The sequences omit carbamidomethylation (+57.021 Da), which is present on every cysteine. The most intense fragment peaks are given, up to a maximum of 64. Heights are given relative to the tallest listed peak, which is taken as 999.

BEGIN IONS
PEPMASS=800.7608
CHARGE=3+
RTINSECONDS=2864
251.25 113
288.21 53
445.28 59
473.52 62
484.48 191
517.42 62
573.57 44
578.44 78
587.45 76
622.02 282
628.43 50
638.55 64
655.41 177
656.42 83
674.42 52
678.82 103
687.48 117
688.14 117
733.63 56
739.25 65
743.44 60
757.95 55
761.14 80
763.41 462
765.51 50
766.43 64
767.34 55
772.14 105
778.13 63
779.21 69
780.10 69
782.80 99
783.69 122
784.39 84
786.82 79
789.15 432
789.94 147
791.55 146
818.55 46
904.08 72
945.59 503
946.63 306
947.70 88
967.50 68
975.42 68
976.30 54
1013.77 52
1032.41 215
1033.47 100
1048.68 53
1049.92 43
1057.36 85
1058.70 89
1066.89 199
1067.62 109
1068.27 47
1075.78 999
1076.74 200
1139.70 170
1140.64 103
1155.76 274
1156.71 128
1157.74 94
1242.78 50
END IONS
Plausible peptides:
1. IHSNGTLLVNLVGDGINHEELR (probable)
Molecular formula: C103H170N32O34
Share of listed intensity explained: 32%
Bonds covered: 7 of 21
Protein match: Uncharacterized protein (Tb10.70.5720, Q38C38)
Protein positions: 349-370
Organism: Trypanosoma brucei
Residues the ladder does not order: S3-L8, N10-V12, G13-D14, G15-E20, L21-R22
Marked peaks: 288.21 is y2, 967.50 is y8, 484.48 is y8 2+, 1139.70 is y10, 733.63 is y13 2+, 782.80 is y14 2+, 1075.78 is y20 2+, 763.41 is y21 3+, 251.25 is b2, 1057.36 is b20 2+, 818.55 is b8-H2O, 1032.41 is y19 2+ or b10-NH3, 1140.64 is y10 isotope

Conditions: Source organism: Trypanosoma brucei brucei TREU927. Sample details: strain: TREU927; material: affinity-purified mitoribosomal small subunit assembly intermediate. Cleaved with trypsin. Measured on LTQ Orbitrap Elite. MS2 resolution: low (0.5 m/z tolerance).